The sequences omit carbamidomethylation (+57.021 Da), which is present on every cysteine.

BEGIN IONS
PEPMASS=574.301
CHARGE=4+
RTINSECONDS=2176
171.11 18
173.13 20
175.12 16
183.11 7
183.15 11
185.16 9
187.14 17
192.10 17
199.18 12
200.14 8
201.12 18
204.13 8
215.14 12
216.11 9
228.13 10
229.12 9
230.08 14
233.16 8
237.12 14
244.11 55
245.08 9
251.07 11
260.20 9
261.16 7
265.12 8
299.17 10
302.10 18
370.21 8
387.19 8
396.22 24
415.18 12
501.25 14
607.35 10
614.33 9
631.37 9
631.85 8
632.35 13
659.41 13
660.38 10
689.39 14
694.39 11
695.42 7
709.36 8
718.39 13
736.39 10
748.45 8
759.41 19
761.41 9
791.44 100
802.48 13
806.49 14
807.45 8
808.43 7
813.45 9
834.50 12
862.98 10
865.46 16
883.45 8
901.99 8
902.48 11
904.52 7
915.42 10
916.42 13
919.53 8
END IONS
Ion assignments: 237.12 is a(2) | 689.39 is y(7) | 802.48 is y(8) | 632.35 is y(6) | 902.48 is y(18) 2+ iso1 | 265.12 is b(2) | 204.13 is y(2) | 901.99 is y(18) 2+
Peptide call: YTINPALAHGMSHVIGSIEVGK
Est. probability: 90%
Other contenders: none
Calculated monoisotopic mass: 2293.1889 Da | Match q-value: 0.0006 | Neutral mass: 2293.175 Da

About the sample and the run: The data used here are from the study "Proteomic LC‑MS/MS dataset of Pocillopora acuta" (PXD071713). The sample material stems from Pocillopora acuta. The sample: material: whole larvae (pool of 10); time: stage 4 settler. Digestion protease: trypsin. The instrument in this experiment was Q Exactive HF; ions were fragmented by HCD.